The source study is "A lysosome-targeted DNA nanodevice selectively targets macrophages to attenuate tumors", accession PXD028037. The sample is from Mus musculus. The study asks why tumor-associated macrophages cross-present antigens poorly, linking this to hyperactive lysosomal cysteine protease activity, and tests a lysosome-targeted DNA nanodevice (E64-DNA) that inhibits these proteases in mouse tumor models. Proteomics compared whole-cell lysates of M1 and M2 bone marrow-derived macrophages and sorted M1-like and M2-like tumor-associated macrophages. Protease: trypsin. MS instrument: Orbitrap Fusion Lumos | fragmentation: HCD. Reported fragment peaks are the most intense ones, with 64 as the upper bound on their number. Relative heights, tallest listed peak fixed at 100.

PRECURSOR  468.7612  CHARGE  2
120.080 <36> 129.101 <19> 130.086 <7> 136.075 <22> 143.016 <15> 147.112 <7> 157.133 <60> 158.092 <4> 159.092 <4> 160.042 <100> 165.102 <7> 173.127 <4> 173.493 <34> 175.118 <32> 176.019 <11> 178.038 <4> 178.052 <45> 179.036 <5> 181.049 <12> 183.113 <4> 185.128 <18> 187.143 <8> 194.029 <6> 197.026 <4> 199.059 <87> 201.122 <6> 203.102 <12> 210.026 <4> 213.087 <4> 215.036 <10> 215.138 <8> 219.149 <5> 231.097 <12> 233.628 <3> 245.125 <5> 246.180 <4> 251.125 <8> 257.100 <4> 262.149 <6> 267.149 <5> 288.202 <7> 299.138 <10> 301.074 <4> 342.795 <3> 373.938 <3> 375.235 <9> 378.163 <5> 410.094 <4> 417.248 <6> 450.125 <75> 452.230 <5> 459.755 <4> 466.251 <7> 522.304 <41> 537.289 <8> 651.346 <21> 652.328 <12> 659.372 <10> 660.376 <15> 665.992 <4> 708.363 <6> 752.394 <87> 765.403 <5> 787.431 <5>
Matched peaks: 752.394 (y6); 157.133 (a2); 522.304 (y4); 120.080 (F immonium); 175.118 (y1); 651.346 (y5); 185.128 (b2); 375.235 (y3); 262.149 (y2); 245.125 (y2-NH3); 378.163 (internal TEF); 158.092 (y1-NH3); 459.755 (precursor-H2O++)
Best match: AITEFLSR
Conf.: very strong, 99%
PTMs: none
Formula: C42H69N11O13
Intensity explained: 32%
Residues the ladder does not order: A1-I2